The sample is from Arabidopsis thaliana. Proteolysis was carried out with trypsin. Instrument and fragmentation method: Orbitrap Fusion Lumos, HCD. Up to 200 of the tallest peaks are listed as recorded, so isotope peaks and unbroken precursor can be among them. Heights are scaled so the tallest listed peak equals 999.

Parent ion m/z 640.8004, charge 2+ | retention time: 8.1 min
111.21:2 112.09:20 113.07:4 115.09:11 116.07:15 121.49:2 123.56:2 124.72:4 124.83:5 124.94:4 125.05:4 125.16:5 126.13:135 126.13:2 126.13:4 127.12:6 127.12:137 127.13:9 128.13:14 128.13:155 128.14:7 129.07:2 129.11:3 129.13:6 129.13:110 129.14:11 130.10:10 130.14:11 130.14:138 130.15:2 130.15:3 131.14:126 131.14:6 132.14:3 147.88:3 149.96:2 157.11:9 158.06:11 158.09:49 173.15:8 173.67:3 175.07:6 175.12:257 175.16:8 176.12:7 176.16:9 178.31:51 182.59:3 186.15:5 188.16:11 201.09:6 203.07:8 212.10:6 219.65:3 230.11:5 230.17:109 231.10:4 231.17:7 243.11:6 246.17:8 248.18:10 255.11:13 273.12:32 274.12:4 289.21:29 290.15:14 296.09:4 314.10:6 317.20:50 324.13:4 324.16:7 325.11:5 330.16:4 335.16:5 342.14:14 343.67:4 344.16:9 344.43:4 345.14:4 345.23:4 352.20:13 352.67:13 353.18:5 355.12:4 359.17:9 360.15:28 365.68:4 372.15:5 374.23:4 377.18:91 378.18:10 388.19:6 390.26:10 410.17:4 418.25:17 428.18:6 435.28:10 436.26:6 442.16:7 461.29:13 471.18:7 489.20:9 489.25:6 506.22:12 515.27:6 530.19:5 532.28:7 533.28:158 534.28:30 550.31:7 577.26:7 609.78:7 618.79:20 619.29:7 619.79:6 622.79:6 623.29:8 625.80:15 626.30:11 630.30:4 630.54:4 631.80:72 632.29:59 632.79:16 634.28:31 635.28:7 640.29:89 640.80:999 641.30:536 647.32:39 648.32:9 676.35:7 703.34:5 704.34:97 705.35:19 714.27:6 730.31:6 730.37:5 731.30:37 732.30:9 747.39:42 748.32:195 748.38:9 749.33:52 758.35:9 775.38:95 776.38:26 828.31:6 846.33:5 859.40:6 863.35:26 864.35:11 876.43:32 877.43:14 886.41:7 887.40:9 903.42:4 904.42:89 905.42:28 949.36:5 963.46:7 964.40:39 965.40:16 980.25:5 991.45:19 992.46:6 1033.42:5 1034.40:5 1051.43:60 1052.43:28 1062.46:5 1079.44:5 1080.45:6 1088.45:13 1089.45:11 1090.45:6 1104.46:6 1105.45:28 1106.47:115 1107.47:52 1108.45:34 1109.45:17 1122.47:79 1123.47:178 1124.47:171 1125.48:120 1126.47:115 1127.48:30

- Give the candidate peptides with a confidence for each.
  [TMT6plex]-STDNGAESDR
Reliability: 99%

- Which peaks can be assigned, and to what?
  112.09 immonium R-NH3; 126.13 reporter ion; 126.13 reporter ion; 126.13 reporter ion; 127.12 reporter ion; 127.12 reporter ion; 127.13 reporter ion; 128.13 reporter ion; 128.13 reporter ion; 128.14 reporter ion; 129.07 int(GA); 129.11 immonium R; 129.13 reporter ion; 129.13 reporter ion; 129.14 reporter ion; 130.14 reporter ion; 130.14 reporter ion; 130.15 reporter ion; 130.15 reporter ion; 131.14 reporter ion; 131.14 reporter ion; 132.14 reporter ion 13C; 157.11 y1-H2O; 158.09 y1-NH3; 175.07 int(SD-CO); 175.12 y1; 176.12 y1 13C; 201.09 int(AE); 203.07 int(SD); 230.17 cleaved tag; 231.17 cleaved tag 13C; 243.11 int(NGA); 273.12 y2-NH3; 274.12 y2-NH3 13C; 289.21 a1; 290.15 y2; 317.20 b1; 345.14 int(GAES); 359.17 y3-H2O; 360.15 y3-NH3; 372.15 int(NGAE); 377.18 y3; 378.18 y3 13C; 390.26 a2; 418.25 b2; 489.20 y4-NH3; 506.22 y4; 515.27 b3-H2O; 533.28 b3; 534.28 b3 13C; 577.26 y5; 631.80 precursor-H2O++; 632.29 precursor-H2O++ 13C; 632.79 precursor-H2O++ 13C2; 634.28 y6; 635.28 y6 13C; 640.80 precursor++; 641.30 precursor++ 13C; 647.32 b4; 648.32 b4 13C; 676.35 a5; 704.34 b5; 705.35 b5 13C; 730.31 y7-H2O; 731.30 y7-NH3; 732.30 y7-NH3 13C; 747.39 a6; 748.32 y7; 748.38 a6 13C; 749.33 y7 13C; 758.35 b6-NH3; 775.38 b6; 776.38 b6 13C; 846.33 y8-NH3; 863.35 y8; 864.35 y8 13C; 876.43 a7; 877.43 a7 13C; 886.41 b7-H2O; 887.40 b7-NH3; 904.42 b7; 905.42 b7 13C; 963.46 a8; 964.40 y9; 965.40 y9 13C; 991.45 b8; 992.46 b8 13C; 1106.47 b9; 1107.47 b9 13C

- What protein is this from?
  Glutathione reductase, chloroplastic (EMB2360, P42770), residues 75 to 84; number of other genes with the same peptide: 2.